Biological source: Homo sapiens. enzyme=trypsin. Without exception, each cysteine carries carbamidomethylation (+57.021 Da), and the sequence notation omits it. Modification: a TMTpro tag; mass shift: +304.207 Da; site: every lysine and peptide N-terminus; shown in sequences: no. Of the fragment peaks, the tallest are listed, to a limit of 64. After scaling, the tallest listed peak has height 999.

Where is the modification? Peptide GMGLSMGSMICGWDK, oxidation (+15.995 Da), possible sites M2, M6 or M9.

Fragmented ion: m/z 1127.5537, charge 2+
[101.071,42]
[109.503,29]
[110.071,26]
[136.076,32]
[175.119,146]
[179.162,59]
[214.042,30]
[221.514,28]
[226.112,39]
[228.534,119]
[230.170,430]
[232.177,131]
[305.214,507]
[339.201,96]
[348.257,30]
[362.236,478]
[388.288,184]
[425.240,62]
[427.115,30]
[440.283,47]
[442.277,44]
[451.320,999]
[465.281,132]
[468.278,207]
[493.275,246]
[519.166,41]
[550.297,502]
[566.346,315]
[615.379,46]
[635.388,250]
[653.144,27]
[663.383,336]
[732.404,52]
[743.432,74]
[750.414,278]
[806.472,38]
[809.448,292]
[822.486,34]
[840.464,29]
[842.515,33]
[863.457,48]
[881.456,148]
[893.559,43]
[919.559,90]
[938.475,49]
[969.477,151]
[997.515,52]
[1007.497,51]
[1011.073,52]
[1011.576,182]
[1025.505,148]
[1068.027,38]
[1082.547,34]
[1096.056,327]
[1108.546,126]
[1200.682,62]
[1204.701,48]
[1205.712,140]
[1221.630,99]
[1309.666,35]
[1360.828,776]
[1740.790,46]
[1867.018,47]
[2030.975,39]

The peptide is GMGLSMGSM(+15.99)ICGWDK; the site is M9. The observation of b6+ at 881.456, b7+ at 938.475 and b8+ at 1025.505 is consistent with M9 and inconsistent with M6. b3+ at 550.297, b4+ at 663.383 and b5+ at 750.414: consistent with M9, not with M2.

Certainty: 99%
Peak annotations: {"451.320": "y1+", "305.214": "cleaved tag", "550.297": "b3+", "362.236": "b1+", "663.383": "b4+", "566.346": "y2+", "809.448": "y4+", "750.414": "b5+", "635.388": "a4+", "493.275": "b2+", "969.477": "y5+", "881.456": "b6+", "1025.505": "b8+", "465.281": "a2+", "1108.546": "b9-CH4SO+", "1221.630": "b10-CH4SO+", "732.404": "b5-H2O+", "997.515": "a8+", "1007.497": "b8-H2O+", "938.475": "b7+", "519.166": "int. CGWD"}